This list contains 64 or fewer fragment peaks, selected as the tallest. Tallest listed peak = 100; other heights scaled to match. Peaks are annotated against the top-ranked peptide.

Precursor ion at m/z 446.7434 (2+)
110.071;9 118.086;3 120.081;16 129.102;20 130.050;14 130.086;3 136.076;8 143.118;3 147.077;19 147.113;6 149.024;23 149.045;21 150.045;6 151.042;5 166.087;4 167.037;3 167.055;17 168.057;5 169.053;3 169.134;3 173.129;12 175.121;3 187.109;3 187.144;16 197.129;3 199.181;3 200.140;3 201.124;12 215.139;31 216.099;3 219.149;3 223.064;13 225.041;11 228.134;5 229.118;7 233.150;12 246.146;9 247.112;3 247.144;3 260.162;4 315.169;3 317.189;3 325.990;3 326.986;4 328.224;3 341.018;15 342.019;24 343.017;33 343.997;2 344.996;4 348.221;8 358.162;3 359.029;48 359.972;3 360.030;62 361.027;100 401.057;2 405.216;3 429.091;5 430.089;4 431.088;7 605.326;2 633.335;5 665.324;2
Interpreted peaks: none made
Rank 1: unassigned
Observed mass: 891.472 Da

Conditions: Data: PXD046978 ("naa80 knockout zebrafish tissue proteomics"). Biological source: Danio rerio. Sample details: material: gut; genotype: wild type. Proteins were subjected to digestion with trypsin. Precursors were fragmented using HCD; instrument: Orbitrap Exploris 480.